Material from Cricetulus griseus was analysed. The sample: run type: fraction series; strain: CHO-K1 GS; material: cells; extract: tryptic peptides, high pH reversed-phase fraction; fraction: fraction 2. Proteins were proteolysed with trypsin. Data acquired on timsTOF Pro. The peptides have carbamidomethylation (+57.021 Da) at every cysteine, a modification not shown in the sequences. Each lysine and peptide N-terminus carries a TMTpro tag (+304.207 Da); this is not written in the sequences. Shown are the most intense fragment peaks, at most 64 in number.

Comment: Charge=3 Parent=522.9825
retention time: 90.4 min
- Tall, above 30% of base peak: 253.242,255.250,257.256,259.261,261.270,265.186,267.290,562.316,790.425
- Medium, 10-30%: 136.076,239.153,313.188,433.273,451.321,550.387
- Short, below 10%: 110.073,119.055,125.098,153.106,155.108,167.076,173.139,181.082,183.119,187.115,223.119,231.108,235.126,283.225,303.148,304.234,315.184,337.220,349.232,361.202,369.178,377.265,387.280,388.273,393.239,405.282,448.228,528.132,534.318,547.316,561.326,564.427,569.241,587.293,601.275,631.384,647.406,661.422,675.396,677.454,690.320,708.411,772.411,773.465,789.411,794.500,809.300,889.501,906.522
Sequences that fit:
#1 QELDVQVK (prob. 99%)
Molecular formula: C57[13C]14H121N13[15N]4O21 | Matched intensity: 17% | Cleavage: one end was not made by the enzyme
Interpreted peaks:
- 451.321: y1
- 550.387: y2
- 433.273: b1
- 562.316: b2
- 675.396: b3
- 790.425: b4
- 889.501: b5
- 661.422: y3-NH3
- 772.411: b4-H2O
- 405.282: a1
- 534.318: a2
- 647.406: a3